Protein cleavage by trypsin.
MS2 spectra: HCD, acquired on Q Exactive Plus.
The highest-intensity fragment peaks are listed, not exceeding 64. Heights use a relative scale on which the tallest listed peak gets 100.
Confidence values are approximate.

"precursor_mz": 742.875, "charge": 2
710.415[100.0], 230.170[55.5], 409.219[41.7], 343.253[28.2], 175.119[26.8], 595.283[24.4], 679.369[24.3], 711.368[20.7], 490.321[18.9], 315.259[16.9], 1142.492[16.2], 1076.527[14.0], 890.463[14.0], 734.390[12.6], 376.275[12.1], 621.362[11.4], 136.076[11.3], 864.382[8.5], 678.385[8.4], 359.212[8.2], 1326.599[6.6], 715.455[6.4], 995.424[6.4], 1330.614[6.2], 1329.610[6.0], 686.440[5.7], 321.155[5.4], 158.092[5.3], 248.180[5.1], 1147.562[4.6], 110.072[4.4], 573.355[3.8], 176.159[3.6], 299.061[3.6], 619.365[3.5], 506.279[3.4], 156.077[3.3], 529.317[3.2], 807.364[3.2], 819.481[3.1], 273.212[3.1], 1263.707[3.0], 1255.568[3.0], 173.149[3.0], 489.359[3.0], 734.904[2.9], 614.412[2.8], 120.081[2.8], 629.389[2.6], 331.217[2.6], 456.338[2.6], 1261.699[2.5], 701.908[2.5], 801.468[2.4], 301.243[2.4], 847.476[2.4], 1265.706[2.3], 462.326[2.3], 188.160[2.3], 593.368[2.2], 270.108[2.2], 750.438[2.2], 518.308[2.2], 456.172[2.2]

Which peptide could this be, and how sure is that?
- [TMT6plex]-IFMGPDADAYR, 0.99

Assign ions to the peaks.
175.12 [y1], 409.22 [y3], 595.28 [y5], 807.36 [y7], 864.38 [y8], 995.42 [y9], 1142.49 [y10], 343.25 [b1], 490.32 [b2], 621.36 [b3], 678.39 [b4], 890.46 [b6], 1076.53 [b8], 1147.56 [b9], 158.09 [y1-NH3], 321.16 [y2-NH3], 315.26 [a1], 462.33 [a2], 593.37 [a3], 270.11 [internal GPD], 120.08 [F immonium], 136.08 [Y immonium], 230.17 [whole tag]
Probably co-isolated: [TMT6plex]-EFLDIM[Oxidation]NK[TMT6plex], 2+, precursor 742.42. Ions: 376.28 [y1], 506.28 [b2], 619.37 [b3], 734.39 [b4], 750.44 [y4], 847.48 [b5]